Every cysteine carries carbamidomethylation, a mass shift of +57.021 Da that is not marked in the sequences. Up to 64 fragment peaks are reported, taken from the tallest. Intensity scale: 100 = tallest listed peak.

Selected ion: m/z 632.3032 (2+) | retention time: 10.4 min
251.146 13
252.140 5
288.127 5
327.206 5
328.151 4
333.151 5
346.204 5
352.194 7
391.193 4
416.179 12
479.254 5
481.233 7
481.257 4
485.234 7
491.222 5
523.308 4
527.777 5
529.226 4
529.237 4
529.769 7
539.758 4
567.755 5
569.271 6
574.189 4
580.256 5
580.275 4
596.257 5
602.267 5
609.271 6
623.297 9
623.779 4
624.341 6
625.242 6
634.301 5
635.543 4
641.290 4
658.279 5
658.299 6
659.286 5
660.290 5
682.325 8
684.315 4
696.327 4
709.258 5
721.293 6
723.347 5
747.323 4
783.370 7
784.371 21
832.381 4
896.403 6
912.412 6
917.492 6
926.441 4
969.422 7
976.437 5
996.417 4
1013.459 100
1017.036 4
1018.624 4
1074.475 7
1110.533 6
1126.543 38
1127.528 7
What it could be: {"HITETCLAYR": "99%"}
Explained intensity: 40%
Backbone bonds with an ion: 5 of 9
Neutral mass: 1262.592 Da
Peak identities: {"y5": 682.33, "y6": 783.37, "y7": 912.41, "y8": 1013.46, "y9": 1126.54, "b2": 251.15, "b3": 352.19, "b4": 481.23, "y5-NH3^2": 333.15, "precursor-H2O^2": 623.30}

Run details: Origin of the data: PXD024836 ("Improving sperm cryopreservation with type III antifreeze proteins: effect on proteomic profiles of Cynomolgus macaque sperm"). Sample conditions: organism: Macaca fascicularis; material: sperm. Protease used: trypsin. The instrument used was timsTOF Pro.